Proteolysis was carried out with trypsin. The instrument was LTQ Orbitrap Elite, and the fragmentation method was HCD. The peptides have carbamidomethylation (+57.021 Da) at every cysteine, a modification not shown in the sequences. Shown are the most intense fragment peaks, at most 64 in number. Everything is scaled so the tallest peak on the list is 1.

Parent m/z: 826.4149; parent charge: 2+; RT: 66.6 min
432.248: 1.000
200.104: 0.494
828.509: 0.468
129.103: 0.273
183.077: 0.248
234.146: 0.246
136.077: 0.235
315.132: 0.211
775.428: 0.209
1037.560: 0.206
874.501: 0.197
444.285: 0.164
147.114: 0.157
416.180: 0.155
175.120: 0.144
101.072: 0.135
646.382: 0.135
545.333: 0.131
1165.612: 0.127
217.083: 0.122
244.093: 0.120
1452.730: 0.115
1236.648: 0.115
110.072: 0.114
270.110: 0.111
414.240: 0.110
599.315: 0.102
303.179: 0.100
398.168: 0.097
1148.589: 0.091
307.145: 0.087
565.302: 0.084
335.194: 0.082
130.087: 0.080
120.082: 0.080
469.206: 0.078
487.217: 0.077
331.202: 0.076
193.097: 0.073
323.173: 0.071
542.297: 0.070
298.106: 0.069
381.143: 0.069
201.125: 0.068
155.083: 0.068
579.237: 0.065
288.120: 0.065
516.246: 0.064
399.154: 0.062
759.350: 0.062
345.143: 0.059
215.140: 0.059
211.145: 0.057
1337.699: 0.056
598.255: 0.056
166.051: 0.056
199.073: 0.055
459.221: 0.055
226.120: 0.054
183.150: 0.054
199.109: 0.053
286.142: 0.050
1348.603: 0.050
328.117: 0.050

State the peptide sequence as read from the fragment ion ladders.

The neutral mass calculated from the precursor m/z 826.4149 and charge 2+ is 1650.815 Da.

From a start of water plus a proton (19.018), the y ions read from the C-terminal end:
y1 147.114: +128.096 = K
y2 234.146: +87.032 = S
y3 335.194: +101.048 = T
y4 432.248: +97.054 = P
y5 545.333: +113.085 = L/I
y6 646.382: +101.049 = T
y7 775.428: +129.046 = E
y8 874.501: +99.073 = V
y9 1037.560: +163.059 = Y
y10 1165.612: +128.052 = Q
y11 1236.648: +71.036 = A
y12 1337.699: +101.051 = T
y13 1452.730: +115.031 = D
MH+ - last y ion: 199.09 = possibly A + Q (order not shown)

b-ion ladder, read starting at the N-terminus, from a single proton (1.007):
b2 200.104: +199.097 = possibly A + Q (order not shown)
b3 315.132: +115.028 = D
b4 416.180: +101.048 = T
b5 487.217: +71.037 = A

That gives (199.097 Da)DTAQYVETLPTSK; these steps do not settle the rest. Leu and Ile weigh the same, so both are written L.

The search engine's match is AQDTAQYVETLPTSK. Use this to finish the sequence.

- AQ: calculated 199.096, observed 199.097
The peptide's calculated mass is 1650.810 Da.

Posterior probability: 99%
Peak labels: y(4) (432.248) | b(2) (200.104) | y(1)-H2O (129.103) | b(2)-NH3 (183.077) | y(2) (234.146) | Y immonium (136.077) | b(3) (315.132) | y(7) (775.428) | y(9) (1037.560) | y(8) (874.501) | y(1) (147.114) | b(4) (416.180) | Q immonium (101.072) | y(6) (646.382) | y(5) (545.333) | y(10) (1165.612) | int. DT (217.083) | int. QD (244.093) | y(13) (1452.730) | y(11) (1236.648) | int. DTA-H2O (270.110) | y(4)-H2O (414.240) | b(4)-H2O (398.168) | y(10)-NH3 (1148.589) | y(3) (335.194) | y(1)-NH3 (130.087) | b(5)-H2O (469.206) | b(5) (487.217) | b(3)-NH3 (298.106) | int. DTA (288.120) | b(4)-NH3 (399.154) | int. QDT (345.143) | int. TL (215.140) | int. LP (211.145) | y(12) (1337.699) | b(6)-NH3 (598.255) | int. DT-H2O (199.073) | a(5) (459.221) | int. LP-CO (183.150) | int. PT (199.109) | int. PTS (286.142)